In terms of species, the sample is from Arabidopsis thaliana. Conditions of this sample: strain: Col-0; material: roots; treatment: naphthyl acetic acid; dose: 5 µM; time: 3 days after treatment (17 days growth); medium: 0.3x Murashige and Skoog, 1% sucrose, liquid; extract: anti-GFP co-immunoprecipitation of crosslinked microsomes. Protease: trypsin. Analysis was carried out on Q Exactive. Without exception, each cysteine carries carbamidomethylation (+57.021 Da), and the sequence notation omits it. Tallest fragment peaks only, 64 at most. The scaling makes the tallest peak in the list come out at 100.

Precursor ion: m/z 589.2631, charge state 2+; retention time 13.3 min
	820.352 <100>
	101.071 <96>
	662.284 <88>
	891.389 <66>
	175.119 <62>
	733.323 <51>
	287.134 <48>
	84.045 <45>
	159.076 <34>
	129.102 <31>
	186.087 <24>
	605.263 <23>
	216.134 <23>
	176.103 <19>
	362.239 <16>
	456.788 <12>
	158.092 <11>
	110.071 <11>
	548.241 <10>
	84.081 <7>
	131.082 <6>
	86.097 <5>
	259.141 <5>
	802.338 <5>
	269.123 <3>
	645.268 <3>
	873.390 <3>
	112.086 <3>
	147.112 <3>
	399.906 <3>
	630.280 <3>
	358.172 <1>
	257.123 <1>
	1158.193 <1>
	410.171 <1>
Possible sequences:
1. TGQASAGGGGSGDR (99%)
Mods: none
Chemical formula: C43H72N18O21
Calculated mass: 1176.5119 Da
Explained intensity: 83%
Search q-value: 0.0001
Neutral mass: 1176.512 Da
Order not fixed by the main ion series: T1-G2, G9-D13
Annotation:
mz,ion
84.05,Imm-Q-NH3
101.07,Imm-Q
112.09,Imm-R-NH3
131.08,a2
158.09,y1-NH3
159.08,b2
175.12,y1
186.09,int GQ
257.12,int GQA
259.14,a3
269.12,b3-H2O
287.13,b3
358.17,b4
548.24,y6
605.26,y7
630.28,b8
662.28,y8
733.32,y9
802.34,y10-H2O
820.35,y10
891.39,y11